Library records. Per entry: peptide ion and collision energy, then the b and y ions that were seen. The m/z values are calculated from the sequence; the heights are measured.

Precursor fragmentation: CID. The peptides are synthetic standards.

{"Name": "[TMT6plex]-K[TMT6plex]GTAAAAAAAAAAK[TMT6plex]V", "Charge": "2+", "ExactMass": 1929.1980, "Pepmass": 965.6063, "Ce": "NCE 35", "mzs": [475.344, 515.326, 546.381, 550.845, 586.364, 587.428, 617.418, 621.882, 644.450, 657.401, 688.456, 692.919, 728.438, 745.497, 759.493, 816.534, 830.530, 887.571, 901.567, 907.067, 958.609, 972.604, 1029.646, 1043.641, 1100.683, 1114.678, 1171.720, 1185.715, 1242.757, 1286.763, 1313.794, 1343.784, 1384.831, 1455.868], "intensities": [100, 60, 140, 80, 130, 160, 150, 170, 50, 120, 130, 70, 10, 70, 130, 120, 160, 450, 779, 999, 20, 50, 130, 70, 160, 90, 150, 90, 160, 50, 150, 170, 160, 110], "ann": ["y2", "b7^2", "y3", "b8^2", "b9^2", "b1", "y4", "b10^2", "b2", "b11^2", "y5", "b12^2", "b13^2", "b3", "y6", "b4", "y7", "b5", "y8", "b14^2", "b6", "y9", "b7", "y10", "b8", "y11", "b9", "y12", "b10", "y13", "b11", "y14", "b12", "b13"]}

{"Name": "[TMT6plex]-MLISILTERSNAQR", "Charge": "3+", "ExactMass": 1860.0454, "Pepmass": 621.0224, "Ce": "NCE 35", "mzs": [175.119, 288.148, 303.178, 361.211, 366.199, 374.215, 430.720, 474.295, 481.244, 488.258, 537.786, 575.290, 587.379, 594.328, 637.844, 643.889, 674.411, 687.405, 694.386, 731.391, 744.426, 750.928, 779.945, 787.495, 843.974, 900.579, 961.481, 1001.627, 1130.669], "intensities": [48, 48, 48, 190, 642, 95, 95, 357, 95, 119, 71, 619, 452, 238, 71, 190, 714, 71, 333, 95, 714, 999, 571, 619, 975, 262, 24, 71, 71], "ann": ["y1", "y5^2", "y2", "b1", "y6^2", "y3", "y7^2", "b2", "y8^2", "y4", "y9^2", "y5", "b3", "y10^2", "y11^2", "b9^2", "b4", "b10^2", "y12^2", "y6", "b11^2", "y13^2", "b12^2", "b5", "b13^2", "b6", "y8", "b7", "b8"]}

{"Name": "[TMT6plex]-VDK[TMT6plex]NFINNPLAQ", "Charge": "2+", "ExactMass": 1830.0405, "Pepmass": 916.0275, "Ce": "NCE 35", "mzs": [329.239, 428.250, 444.266, 588.363, 645.385, 702.406, 750.932, 751.912, 801.523, 807.474, 842.993, 1062.635, 1175.719, 1289.762, 1387.790, 1403.805, 1502.816], "intensities": [10, 30, 110, 50, 110, 639, 290, 10, 20, 859, 999, 60, 130, 90, 70, 190, 20], "ann": ["b1", "y4", "b2", "b6^2", "b7^2", "b8^2", "b9^2", "y11^2", "b3", "b10^2", "b11^2", "b5", "b6", "b7", "y10", "b8", "y11"]}

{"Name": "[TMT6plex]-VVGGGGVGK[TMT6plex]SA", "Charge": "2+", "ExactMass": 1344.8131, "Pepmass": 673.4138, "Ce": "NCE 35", "mzs": [329.239, 374.232, 428.307, 431.253, 485.328, 509.298, 534.345, 542.350, 585.374, 591.366, 599.371, 628.890, 656.393, 690.435, 747.456, 755.461, 804.478, 812.483, 861.499, 918.521, 1017.589], "intensities": [779, 20, 500, 20, 150, 20, 70, 140, 769, 370, 130, 859, 330, 70, 100, 170, 120, 60, 260, 839, 999], "ann": ["b1", "y6^2", "b2", "y8^2", "b3", "y10^2", "y3", "b4", "b9^2", "y4", "b5", "b10^2", "b6", "y5", "y6", "b7", "y7", "b8", "y8", "y9", "y10"]}

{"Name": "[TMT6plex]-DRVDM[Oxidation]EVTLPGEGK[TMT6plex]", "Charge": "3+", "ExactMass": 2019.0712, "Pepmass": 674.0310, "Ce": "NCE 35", "mzs": [345.197, 358.200, 358.711, 376.276, 415.253, 431.718, 433.297, 496.239, 545.774, 562.340, 596.297, 619.361, 653.350, 701.366, 715.394, 716.414, 729.877, 794.398, 822.909, 829.498, 838.448, 930.546, 1090.540, 1191.588, 1304.672, 1305.692], "intensities": [20, 80, 160, 30, 20, 20, 80, 40, 60, 40, 180, 110, 999, 20, 40, 500, 20, 60, 10, 40, 20, 40, 10, 20, 50, 50], "ann": ["b1", "b4^2", "y5^2", "y1", "y6^2", "b5^2", "y2", "b6^2", "b7^2", "y3", "b8^2", "y4", "y10^2", "b10^2", "b4", "y5", "b11^2", "b12^2", "b13^2", "y6", "y13^2", "y7", "b7", "b8", "b9", "y10"]}

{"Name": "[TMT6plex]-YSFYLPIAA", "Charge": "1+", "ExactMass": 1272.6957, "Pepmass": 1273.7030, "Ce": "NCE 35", "mzs": [393.234, 480.266, 627.334, 790.397, 903.481, 1000.534, 1113.618, 1184.655], "intensities": [10, 30, 110, 470, 999, 40, 220, 250], "ann": ["b1", "b2", "b3", "b4", "b5", "b6", "b7", "b8"]}

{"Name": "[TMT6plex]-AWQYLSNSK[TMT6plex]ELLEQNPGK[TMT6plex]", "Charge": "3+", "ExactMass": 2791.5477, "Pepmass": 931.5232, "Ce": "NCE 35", "mzs": [301.207, 376.276, 433.297, 487.287, 530.350, 615.345, 628.856, 644.393, 768.932, 772.451, 778.409, 807.485, 833.454, 851.001, 889.996, 891.493, 901.494, 908.022, 946.538, 951.538, 978.525, 1008.081, 1011.059, 1014.578, 1075.088, 1089.612, 1092.568, 1127.662, 1132.110, 1153.641, 1179.600, 1180.636, 1209.147, 1246.681, 1256.705, 1536.858, 1665.900, 1892.068], "intensities": [70, 140, 50, 100, 639, 180, 20, 210, 160, 200, 150, 50, 679, 60, 619, 260, 250, 100, 420, 170, 60, 180, 719, 190, 529, 210, 60, 120, 999, 120, 30, 30, 30, 270, 60, 10, 10, 20], "ann": ["b1", "y1", "y2", "b2", "y3", "b3", "y9^2", "y4", "b9^2", "y5", "b4", "y10^2", "b10^2", "y11^2", "b11^2", "b5", "y6", "y12^2", "b12^2", "y13^2", "b6", "y14^2", "b13^2", "y7", "b14^2", "y15^2", "b7", "y8", "b15^2", "y16^2", "b8", "b16^2", "b17^2", "y17^2", "y9", "b9", "b10", "b12"]}